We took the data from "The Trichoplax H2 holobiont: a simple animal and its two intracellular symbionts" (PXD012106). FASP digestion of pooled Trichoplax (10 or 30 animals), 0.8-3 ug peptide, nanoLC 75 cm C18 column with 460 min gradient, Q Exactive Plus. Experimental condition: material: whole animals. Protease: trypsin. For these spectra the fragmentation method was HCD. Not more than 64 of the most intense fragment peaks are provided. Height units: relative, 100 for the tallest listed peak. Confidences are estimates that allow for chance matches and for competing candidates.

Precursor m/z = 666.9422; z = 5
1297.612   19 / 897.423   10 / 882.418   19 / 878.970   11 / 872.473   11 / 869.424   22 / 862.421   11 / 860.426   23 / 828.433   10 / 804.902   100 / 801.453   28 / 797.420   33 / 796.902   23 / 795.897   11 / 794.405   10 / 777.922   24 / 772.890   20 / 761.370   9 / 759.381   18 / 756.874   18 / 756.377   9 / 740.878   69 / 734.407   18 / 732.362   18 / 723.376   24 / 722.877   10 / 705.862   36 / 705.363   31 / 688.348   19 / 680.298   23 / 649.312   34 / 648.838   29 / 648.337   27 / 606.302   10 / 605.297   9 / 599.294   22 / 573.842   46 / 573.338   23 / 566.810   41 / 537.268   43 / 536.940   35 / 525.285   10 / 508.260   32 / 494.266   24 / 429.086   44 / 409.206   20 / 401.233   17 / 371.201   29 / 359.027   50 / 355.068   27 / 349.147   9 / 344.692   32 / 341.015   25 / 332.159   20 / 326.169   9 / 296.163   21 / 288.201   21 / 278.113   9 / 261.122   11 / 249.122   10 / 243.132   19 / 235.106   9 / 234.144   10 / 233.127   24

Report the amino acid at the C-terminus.
Lysine (K).

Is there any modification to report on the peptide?
Yes. The peptide carries the following: oxidation on M23.

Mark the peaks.
y2 234.144 | y3 371.201 | y4 508.260 | y7 897.423 | y11 1297.612 | y11(2+) 649.312 | y12(2+) 705.862 | y13(2+) 756.377 | y14(2+) 804.902 | y14(3+) 536.940 | y15(2+) 869.424 | b4 494.266 | b5(2+) 296.163 | b6(2+) 344.692 | b7 801.453 | b7(2+) 401.233 | b10(2+) 566.810 | b11(2+) 648.337 | b12(2+) 705.363 | b13(2+) 740.878 | b14(2+) 797.420 | y14-H2O(2+) 795.897 | y15-H2O(2+) 860.426 | b13-NH3(2+) 732.362 | internal-PY-CO 233.127 | internal-YA 235.106 | internal-LE 243.132 | internal-PY 261.122 | internal-YN 278.113 | internal-DLP 326.169 | internal-PYA 332.159 | internal-AYN 349.147 | internal-PYAYNA 680.298 | b11(2+) iso1 648.838

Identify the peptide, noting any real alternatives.
KHDLPPLPYAYNALEPTISAEIM(ox)ELHHSK 0.99

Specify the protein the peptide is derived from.
Superoxide dismutase (TRIADDRAFT_21084, B3RPN1, Trichoplax adhaerens), residues 27 to 55.

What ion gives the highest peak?
The ion y14(2+) accounts for m/z 804.902: the last 14 residues (PTISAEIMELHHSK), charge 2+.